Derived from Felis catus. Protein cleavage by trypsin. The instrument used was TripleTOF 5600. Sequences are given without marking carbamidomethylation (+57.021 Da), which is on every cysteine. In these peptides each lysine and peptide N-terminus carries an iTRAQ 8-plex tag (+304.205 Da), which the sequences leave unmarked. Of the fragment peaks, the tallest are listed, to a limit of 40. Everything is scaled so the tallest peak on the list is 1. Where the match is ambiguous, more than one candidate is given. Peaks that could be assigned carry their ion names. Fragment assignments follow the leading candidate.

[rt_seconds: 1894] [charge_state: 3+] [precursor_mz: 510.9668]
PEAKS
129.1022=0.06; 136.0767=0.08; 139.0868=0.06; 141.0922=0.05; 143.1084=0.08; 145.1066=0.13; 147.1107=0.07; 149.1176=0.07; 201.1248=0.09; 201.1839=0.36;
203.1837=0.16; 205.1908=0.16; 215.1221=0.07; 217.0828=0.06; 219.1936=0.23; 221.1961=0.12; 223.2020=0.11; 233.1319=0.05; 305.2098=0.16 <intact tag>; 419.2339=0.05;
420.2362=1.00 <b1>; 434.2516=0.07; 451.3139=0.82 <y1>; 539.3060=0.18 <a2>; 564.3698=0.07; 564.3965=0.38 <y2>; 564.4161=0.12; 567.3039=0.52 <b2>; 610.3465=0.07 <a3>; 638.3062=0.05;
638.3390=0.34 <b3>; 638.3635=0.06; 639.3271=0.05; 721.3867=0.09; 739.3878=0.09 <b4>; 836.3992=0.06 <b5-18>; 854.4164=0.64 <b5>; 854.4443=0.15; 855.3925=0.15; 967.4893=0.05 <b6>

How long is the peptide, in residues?
It has 8 residues.

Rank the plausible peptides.
DFATDIIK (secure, 99%)